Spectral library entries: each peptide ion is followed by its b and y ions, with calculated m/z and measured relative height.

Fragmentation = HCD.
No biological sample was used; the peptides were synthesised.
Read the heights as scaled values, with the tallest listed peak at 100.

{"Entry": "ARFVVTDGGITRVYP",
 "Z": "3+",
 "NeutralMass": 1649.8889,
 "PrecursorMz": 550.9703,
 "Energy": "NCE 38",
 "mzs": [116.071, 228.146, 279.134, 337.703, 375.214, 423.727, 474.282, 534.303, 573.351, 635.351, 637.354, 674.398, 686.888, 748.435, 768.420, 789.425, 790.433, 805.457, 846.447, 862.478, 903.468, 977.505, 1016.552, 1078.553, 1117.600],
 "intensities": [100.0, 9.0, 15.0, 5.0, 9.0, 1.0, 44.0, 6.0, 37.0, 55.0, 75.0, 7.0, 15.0, 10.0, 8.0, 23.0, 7.0, 10.0, 3.0, 20.0, 22.0, 10.0, 3.0, 2.0, 2.0],
 "assignment": ["y1", "b2", "y2", "b6++", "b3", "b8++", "b4", "y4", "b5", "y5", "b12++", "b6", "b13++", "y6", "b14++", "b7", "y14++", "y7", "b8", "y8", "b9", "y9", "b10", "y10", "b11"]}

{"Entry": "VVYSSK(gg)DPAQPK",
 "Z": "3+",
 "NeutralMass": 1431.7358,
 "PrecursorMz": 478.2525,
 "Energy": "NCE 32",
 "mzs": [147.113, 199.144, 244.166, 270.661, 362.207, 372.224, 443.261, 449.239, 492.759, 536.271, 540.314, 617.807, 655.341, 667.341, 897.479, 984.511, 1071.543],
 "intensities": [7.0, 34.0, 78.0, 12.0, 2.0, 6.0, 7.0, 8.0, 16.0, 13.0, 100.0, 13.0, 34.0, 2.0, 7.0, 13.0, 13.0],
 "assignment": ["y1", "b2", "y2", "y5++", "b3", "y3", "y4", "b4", "y8++", "b5", "y5", "y10++", "y6", "y11++", "y7", "y8", "y9"]}

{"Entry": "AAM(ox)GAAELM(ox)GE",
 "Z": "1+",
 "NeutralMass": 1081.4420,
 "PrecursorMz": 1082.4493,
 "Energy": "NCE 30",
 "mzs": [290.117, 347.138, 352.117, 418.175, 465.201, 489.213, 594.244, 618.255, 665.281, 731.339, 736.318, 793.340, 878.375, 940.375],
 "intensities": [18.0, 70.0, 81.0, 100.0, 44.0, 69.0, 13.0, 88.0, 24.0, 55.0, 7.0, 12.0, 16.0, 8.0],
 "assignment": ["b3", "b4", "y3", "b5", "y4", "b6", "y5", "b7", "y6", "b8", "y7", "y8", "b9", "y9"]}

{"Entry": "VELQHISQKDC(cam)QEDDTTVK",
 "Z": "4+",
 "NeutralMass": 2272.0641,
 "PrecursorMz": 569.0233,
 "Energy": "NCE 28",
 "mzs": [147.113, 229.118, 246.181, 304.164, 448.277, 548.235, 563.304, 589.812, 601.944, 607.320, 644.630, 669.796, 678.330, 682.325, 725.339, 733.825, 777.341, 807.373, 833.883, 902.413, 935.432, 966.442, 1095.462, 1210.489],
 "intensities": [9.0, 33.0, 4.0, 3.0, 9.0, 6.0, 8.0, 1.0, 30.0, 6.0, 4.0, 5.0, 11.0, 89.0, 100.0, 3.0, 35.0, 10.0, 18.0, 23.0, 5.0, 3.0, 5.0, 3.0],
 "assignment": ["y1", "b2", "y2", "b5++", "y4", "y9++", "y5", "b10++", "y15+++", "b5", "y16+++", "y11++", "y6", "y17+++", "y18+++", "y12++", "y13++", "y7", "y14++", "y15++", "y8", "y16++", "y9", "y10"]}

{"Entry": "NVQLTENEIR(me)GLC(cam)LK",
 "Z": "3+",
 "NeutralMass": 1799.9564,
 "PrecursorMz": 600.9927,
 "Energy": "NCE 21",
 "mzs": [214.119, 342.177, 455.261, 558.813, 623.335, 673.858, 730.401, 794.430],
 "intensities": [21.0, 9.0, 4.0, 3.0, 6.0, 26.0, 38.0, 100.0],
 "assignment": ["b2", "b3", "b4", "y9++", "y10++", "y11++", "y12++", "y13++"]}

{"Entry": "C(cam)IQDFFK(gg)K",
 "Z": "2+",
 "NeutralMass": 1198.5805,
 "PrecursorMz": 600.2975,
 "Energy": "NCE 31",
 "mzs": [147.113, 274.122, 389.251, 402.181, 536.319, 683.388, 798.414, 926.473],
 "intensities": [35.0, 45.0, 53.0, 15.0, 24.0, 45.0, 61.0, 100.0],
 "assignment": ["y1", "b2", "y2", "b3", "y3", "y4", "y5", "y6"]}

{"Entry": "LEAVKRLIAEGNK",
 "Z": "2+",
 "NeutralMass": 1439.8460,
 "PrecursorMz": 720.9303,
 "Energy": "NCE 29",
 "mzs": [147.113, 243.134, 261.156, 314.171, 318.177, 447.220, 518.257, 599.867, 647.878, 664.388, 923.604, 994.641, 1028.621, 1123.683, 1180.705, 1198.727, 1294.748],
 "intensities": [22.2, 22.2, 22.2, 22.2, 66.7, 22.2, 44.4, 100.0, 44.4, 22.2, 44.4, 33.3, 11.1, 55.6, 22.2, 11.1, 22.2],
 "assignment": ["y1", "b2", "y2", "b3", "y3", "y4", "y5", "y11++", "b12++", "y12++", "b8", "b9", "y9", "b10", "b11", "y11", "b12"]}

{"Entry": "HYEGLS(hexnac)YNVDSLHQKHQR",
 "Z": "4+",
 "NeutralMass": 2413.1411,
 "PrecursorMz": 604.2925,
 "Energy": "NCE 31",
 "mzs": [175.119, 301.130, 303.178, 417.228, 430.172, 440.236, 487.194, 517.286, 568.331, 574.800, 600.278, 624.334, 681.355, 696.390, 762.887, 833.449, 1033.565, 1148.592],
 "intensities": [15.0, 100.0, 7.0, 26.0, 16.0, 40.0, 14.0, 42.0, 20.0, 31.0, 25.0, 16.0, 37.0, 28.0, 14.0, 36.0, 17.0, 13.0],
 "assignment": ["y1", "b2", "y2", "y6++", "b3", "y3", "b4", "y8++", "y4", "y9++", "b5", "y10++", "y11++", "y5", "y12++", "y6", "y8", "y9"]}

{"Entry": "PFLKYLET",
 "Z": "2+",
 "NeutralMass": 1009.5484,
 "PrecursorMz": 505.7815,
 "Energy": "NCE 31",
 "mzs": [120.066, 245.128, 249.108, 325.189, 358.213, 381.731, 446.252, 486.307, 525.255, 649.371, 653.350, 762.455, 766.435, 891.497, 913.503],
 "intensities": [88.0, 100.0, 13.0, 8.0, 49.0, 13.0, 12.0, 18.0, 9.0, 27.0, 39.0, 18.0, 61.0, 17.0, 34.0],
 "assignment": ["y1", "b2", "y2", "b5++", "b3", "b6++", "b7++", "b4", "y4", "b5", "y5", "b6", "y6", "b7", "y7"]}